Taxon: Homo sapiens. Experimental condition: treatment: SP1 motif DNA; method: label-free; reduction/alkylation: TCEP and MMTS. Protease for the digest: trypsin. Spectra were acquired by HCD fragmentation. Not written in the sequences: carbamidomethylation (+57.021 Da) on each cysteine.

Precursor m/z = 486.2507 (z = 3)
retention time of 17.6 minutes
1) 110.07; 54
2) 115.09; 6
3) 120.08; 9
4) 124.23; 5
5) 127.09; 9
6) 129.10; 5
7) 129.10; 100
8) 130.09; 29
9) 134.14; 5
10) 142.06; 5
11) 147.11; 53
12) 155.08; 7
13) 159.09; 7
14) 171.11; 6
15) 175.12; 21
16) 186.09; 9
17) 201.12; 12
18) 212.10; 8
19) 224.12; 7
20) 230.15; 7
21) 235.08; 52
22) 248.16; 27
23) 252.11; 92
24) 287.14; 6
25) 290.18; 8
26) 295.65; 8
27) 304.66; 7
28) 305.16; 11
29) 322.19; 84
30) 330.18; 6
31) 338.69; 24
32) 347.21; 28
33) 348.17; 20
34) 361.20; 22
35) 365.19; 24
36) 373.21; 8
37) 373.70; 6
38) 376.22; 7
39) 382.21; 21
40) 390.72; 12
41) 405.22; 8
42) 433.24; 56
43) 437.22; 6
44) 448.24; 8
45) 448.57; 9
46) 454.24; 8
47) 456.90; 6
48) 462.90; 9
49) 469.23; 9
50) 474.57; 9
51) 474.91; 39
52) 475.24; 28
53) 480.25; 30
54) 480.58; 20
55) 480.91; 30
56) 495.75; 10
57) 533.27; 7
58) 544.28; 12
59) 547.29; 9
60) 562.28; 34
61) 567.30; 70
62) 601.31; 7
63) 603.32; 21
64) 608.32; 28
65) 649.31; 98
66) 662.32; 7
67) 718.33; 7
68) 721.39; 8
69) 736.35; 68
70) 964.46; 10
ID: NHLKDLSSEGQTK
How sure: 99%
Modifications: none | Formula: C60H101N19O23 | Calculated monoisotopic mass: 1455.7318 Da | Explained intensity: 63% | Bond coverage: 11 of 12 | Source protein: Centromere protein Q (CENPQ, Q7L2Z9) | Protein's organism: Homo sapiens | Order not fixed by the main ion series: N1-H2
Fragment assignments:
ion	m/z
immonium H	110.07
y1-H2O	129.10
y1-NH3	130.09
y1	147.11
GQ internal	186.09
LS internal	201.12
a2	224.12
y2-H2O	230.15
b2-NH3	235.08
y2	248.16
b2	252.11
b5-H2O 2+	295.65
b5 2+	304.66
b3-NH3	348.17
b6 2+	361.20
b3	365.19
y3	376.22
y4	433.24
b8 2+	448.24
parent-H2O 3+	480.25
parent-NH3 3+	480.58
parent-NH3 3+ M+1	480.91
y5-H2O	544.28
y5	562.28
y11 2+	603.32
b5	608.32
y6	649.31
y7-H2O	718.33
y7	736.35
y9	964.46